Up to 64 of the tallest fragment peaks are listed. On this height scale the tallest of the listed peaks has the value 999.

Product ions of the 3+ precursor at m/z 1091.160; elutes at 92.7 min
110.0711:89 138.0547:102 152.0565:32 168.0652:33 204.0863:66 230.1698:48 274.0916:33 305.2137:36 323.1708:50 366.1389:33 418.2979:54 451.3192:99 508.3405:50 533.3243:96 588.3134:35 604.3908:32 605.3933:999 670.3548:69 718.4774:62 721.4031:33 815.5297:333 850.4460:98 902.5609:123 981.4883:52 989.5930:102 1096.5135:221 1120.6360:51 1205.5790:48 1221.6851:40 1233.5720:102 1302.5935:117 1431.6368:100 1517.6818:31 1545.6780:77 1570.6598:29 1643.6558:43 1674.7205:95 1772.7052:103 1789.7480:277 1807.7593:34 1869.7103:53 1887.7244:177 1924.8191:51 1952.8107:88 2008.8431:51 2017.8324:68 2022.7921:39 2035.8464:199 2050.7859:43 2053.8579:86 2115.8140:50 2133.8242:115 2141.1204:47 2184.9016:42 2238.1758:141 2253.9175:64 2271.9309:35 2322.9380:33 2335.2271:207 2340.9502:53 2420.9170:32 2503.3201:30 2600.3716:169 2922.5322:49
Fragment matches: 451.3192 (y1 +K(+304.21)) | 508.3405 (y2 +G) | 605.3933 (y3 +P) | 718.4774 (y4 +L) | 815.5297 (y5 +P) | 902.5609 (y6 +S) | 989.5930 (y7 +S) | 1120.6360 (y8 +M) | 1221.6851 (y9 +T) | 418.2979 (b1 +(+304.21)-L) | 533.3243 (b2 +D) | 721.4031 (b4 +ST) | 850.4460 (b5 +E) | 981.4883 (b6 +M) | 1096.5135 (b7 +D) | 1233.5720 (b8 +H) | 1643.6558 (b11 +S(+79.97)EN) | 1772.7052 (b12 +E) | 1887.7244 (b13 +D) | 2050.7859 (b14 +Y) | 1302.5935 (b9-H3PO4) | 1431.6368 (b10-H3PO4) | 1545.6780 (b11-H3PO4) | 1674.7205 (b12-H3PO4) | 1789.7480 (b13-H3PO4) | 1869.7103 (b13-H2O) | 1952.8107 (b14-H3PO4) | 2053.8579 (b15-H3PO4) | 2133.8242 (b15-H2O) | 2184.9016 (b16-H3PO4) | 2271.9309 (b17-H3PO4) | 1205.5790 (a8) | 2022.7921 (a14) | 110.0711 (H immonium) | 305.2137 (intact tag)
Proposed peptide: (+304.21)-LDSTEMDHS(+79.97)ENEDYTMSSPLPGK(+304.21)
Match probability: 0.99
Formula: C122[13C]14H214N29[15N]4O53PS2; Calculated monoisotopic mass: 3270.4595 Da; Backbone bonds with an ion: 19 of 22; Species: Rattus norvegicus

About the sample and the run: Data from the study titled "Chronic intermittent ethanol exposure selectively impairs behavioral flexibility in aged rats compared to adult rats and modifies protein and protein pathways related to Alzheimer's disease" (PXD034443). Source species: Rattus norvegicus. Sample conditions: material: hippocampus; time: young adult (8 weeks old at start); extract: phosphopeptide enrichment; tmt mix: ethanol gavage and water gavage rats; fraction: 10. Digestion protease: trypsin. Spectra were acquired on Q Exactive HF.